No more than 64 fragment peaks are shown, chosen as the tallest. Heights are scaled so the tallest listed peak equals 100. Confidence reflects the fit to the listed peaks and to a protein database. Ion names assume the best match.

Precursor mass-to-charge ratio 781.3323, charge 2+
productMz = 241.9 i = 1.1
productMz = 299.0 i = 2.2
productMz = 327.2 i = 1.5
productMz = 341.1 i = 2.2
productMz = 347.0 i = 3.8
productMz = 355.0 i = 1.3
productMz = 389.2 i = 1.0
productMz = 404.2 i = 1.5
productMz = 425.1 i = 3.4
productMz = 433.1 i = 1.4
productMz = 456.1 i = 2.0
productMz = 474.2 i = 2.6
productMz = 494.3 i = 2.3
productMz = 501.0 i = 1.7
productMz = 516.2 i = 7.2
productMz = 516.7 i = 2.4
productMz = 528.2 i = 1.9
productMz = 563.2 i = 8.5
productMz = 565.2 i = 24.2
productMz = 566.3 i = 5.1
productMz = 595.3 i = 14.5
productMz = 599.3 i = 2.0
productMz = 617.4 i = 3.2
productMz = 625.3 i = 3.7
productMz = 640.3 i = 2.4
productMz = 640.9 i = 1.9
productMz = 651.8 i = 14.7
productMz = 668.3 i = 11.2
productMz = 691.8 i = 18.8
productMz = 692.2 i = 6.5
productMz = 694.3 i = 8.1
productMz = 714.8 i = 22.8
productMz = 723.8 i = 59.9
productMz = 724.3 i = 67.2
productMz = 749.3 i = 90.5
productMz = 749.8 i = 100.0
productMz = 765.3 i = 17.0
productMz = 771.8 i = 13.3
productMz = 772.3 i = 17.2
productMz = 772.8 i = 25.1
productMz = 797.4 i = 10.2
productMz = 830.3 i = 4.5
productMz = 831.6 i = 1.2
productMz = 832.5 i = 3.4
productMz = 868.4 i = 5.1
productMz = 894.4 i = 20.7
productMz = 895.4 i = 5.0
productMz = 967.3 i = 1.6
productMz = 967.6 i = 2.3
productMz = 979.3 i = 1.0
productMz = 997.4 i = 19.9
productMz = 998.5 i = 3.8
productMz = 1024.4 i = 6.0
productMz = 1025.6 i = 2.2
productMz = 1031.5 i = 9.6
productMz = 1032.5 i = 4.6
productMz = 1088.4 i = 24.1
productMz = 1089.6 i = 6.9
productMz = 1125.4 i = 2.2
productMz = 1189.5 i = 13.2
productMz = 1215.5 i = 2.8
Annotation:
y_4: 494.3
y_5 +A: 565.2
y_6 +E: 694.3
y_7 +A: 765.3
y_8 +E: 894.4
y_9 +H: 1031.5
y_9++: 516.2
y_10 +G: 1088.4
y_11 +T: 1189.5
y_11++: 595.3
y_12++ +I: 651.8
y_14++ +GS: 723.8
b_5: 474.2
b_7 +GH: 668.3
b_8 +E: 797.4
b_9 +A: 868.4
b_10 +E: 997.4
b_12 +AM[Oxidation]: 1215.5
b_5-H2O: 456.1
a_7: 640.3
b_14++ or y_14-H2O++: 714.8
parent-H2O++: 772.3
y_5 M+1: 566.3
y_8 M+1: 895.4
b_10 M+1: 998.5
y_9 M+1: 1032.5
Shortlist:
1) DGSITGHEAEAM[Oxidation]GRD, secure
PTMs: oxidation on M12 | Elemental formula: C60H96N20O27S | Calculated mass: 1560.6474 Da | Mass error: +1.7 ppm | Intensity explained: 45% | Bonds covered: 11 of 14 | Source protein: Ferritin (BAE27_15605, A0A1E7Z0V5) | Position in protein: 89-103 | Species: Acidithiobacillus caldus | Measured neutral mass: 1560.650 Da | Stretches of unproven order: G2-S3, G13-D15

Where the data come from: Derived from Acidithiobacillus caldus. Experimental condition: material: planktonic cells. Protease used: trypsin. The instrument in this experiment was LTQ Orbitrap Elite. Fragment m/z values are accurate only to about 0.5.